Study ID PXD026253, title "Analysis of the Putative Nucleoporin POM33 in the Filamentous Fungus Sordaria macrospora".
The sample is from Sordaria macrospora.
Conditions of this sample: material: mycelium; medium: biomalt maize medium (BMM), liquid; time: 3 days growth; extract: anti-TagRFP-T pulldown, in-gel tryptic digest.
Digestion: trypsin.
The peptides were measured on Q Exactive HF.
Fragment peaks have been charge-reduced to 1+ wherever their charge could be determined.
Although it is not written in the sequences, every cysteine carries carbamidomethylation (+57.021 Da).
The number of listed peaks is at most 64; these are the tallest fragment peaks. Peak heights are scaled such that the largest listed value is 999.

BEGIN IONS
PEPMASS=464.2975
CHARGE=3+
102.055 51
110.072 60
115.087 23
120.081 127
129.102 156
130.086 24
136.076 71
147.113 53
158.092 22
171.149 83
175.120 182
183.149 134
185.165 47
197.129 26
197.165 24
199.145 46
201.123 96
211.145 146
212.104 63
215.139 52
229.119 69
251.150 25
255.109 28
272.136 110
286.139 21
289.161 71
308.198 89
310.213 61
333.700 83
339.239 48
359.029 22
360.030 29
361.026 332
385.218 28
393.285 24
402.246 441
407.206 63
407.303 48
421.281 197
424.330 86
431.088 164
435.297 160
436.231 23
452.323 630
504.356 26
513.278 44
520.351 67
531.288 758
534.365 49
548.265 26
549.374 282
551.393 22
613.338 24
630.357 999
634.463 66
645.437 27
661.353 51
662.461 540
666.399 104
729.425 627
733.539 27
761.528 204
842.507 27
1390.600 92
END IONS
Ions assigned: 630.357: y5; 531.288: y4; 452.323: b4; 729.425: y6; 662.461: b6; 402.246: y3; 549.374: b5; 761.528: b7; 421.281: internal-LPLP; 175.120: y1; 435.297: b4-NH3; 211.145: internal-LP; 183.149: internal-LP-CO; 272.136: y2-NH3; 201.123: internal-VE-CO; 308.198: internal-PLP; 424.330: a4; 171.149: internal-VV-CO; 289.161: y2; 229.119: internal-VE; 520.351: internal-PLPIV; 634.463: a6; 310.213: internal-PIV; 102.055: imm. E; 339.239: b3; 199.145: internal-VV; 513.278: y4-H2O; 385.218: y3-NH3; 842.507: y7; 645.437: b6-NH3; 158.092: y1-NH3
Call: KLPLPIVVELNR
Conf.: 99%
Molecular formula: C65H115N17O16; Theoretical neutral mass: 1389.8708 Da; Explained intensity: 76%; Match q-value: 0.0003; Protein: Phospholipid/glycerol acyltransferase domain-containing protein (SMACR_07913, A0A8S8ZN72); Protein positions: 404-415; Organism: Sordaria macrospora; Precursor neutral mass: 1389.871 Da; Residues the ladder does not order: K1-P3